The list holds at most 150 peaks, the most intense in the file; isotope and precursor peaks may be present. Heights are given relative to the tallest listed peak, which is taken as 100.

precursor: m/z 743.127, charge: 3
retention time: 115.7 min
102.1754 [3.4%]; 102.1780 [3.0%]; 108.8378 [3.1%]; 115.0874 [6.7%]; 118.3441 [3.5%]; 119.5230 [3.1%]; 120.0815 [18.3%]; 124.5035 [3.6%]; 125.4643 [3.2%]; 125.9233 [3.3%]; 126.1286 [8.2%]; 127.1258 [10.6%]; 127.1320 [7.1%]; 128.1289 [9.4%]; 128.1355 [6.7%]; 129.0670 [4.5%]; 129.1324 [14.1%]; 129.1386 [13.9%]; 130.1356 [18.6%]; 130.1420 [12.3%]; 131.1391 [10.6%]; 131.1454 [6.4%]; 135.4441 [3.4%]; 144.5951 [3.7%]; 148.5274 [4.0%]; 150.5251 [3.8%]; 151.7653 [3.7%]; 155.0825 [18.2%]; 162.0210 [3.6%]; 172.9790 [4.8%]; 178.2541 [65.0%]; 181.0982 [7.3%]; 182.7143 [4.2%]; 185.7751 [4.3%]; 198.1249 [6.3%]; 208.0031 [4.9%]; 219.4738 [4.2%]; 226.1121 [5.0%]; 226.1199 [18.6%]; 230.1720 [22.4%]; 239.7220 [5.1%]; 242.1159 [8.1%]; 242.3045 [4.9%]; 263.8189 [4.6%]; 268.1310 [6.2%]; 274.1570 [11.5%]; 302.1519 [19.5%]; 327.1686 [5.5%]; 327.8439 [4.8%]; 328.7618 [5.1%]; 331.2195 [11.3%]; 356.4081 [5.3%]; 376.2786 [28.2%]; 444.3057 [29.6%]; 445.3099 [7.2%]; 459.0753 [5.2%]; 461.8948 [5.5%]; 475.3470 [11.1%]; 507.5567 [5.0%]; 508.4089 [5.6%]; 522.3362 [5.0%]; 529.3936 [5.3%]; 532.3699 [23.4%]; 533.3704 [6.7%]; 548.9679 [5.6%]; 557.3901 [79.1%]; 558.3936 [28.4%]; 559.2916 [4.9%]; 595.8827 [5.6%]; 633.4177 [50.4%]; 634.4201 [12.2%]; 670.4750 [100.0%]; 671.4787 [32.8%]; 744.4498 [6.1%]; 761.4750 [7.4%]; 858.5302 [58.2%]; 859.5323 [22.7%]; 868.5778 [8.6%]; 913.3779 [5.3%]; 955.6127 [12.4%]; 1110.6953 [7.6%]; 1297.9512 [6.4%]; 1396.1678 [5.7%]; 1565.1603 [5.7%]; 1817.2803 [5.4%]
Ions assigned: 376.28 is y1 +K(tmt), 475.35 is y2 +V, 532.37 is y3 +G, 633.42 is y4 +T, 761.48 is y5 +Q, 858.53 is y6 +P, 331.22 is b1 +(tmt)-T, 444.31 is b2 +L, 557.39 is b3 +L, 670.48 is b4 +I, 868.58 is b6 +PT, 955.61 is b7 +S, 529.39 is a3, 155.08 is int(PG), 198.12 is int(PQ-CO), 226.12 is int(PQ), 242.12 is int(SPG), 302.15 is int(PGF), 327.17 is int(PQT), 120.08 is F immonium, 230.17 is cleaved tag, 126.13 is tag reporter, 127.13 is tag reporter, 127.13 is tag reporter, 128.13 is tag reporter, 128.14 is tag reporter, 129.13 is tag reporter, 129.14 is tag reporter, 130.14 is tag reporter, 130.14 is tag reporter, 131.14 is tag reporter, 131.15 is tag reporter, 445.31 is b2 isotope, 533.37 is y3 isotope, 558.39 is b3 isotope, 634.42 is y4 isotope, 671.48 is b4 isotope, 859.53 is y6 isotope
Candidates, best first: {"(tmt)-TLLIPTSPGFLPQTGVK(tmt)": "near certain, 99%"}
Modifications: a TMT 6/10/11-plex tag on the N-terminus and a TMT 6/10/11-plex tag on K17
Formula: C99[13C]8H177N21[15N]2O27
Bonds covered: 12 of 16
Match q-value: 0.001
Neutral mass: 2226.359 Da
Order not shown by the fragments: P5-T6, P8-L11

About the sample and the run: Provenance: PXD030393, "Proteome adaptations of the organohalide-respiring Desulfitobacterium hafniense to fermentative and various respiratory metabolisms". Sample from Desulfitobacterium hafniense DCB-2. The sample: strain: DCB-2; material: cells; extract: OFF-Gel peptide fraction; fraction: 12. Protein digestion was performed with trypsin. Which instrument and fragmentation? Orbitrap Fusion Lumos and HCD.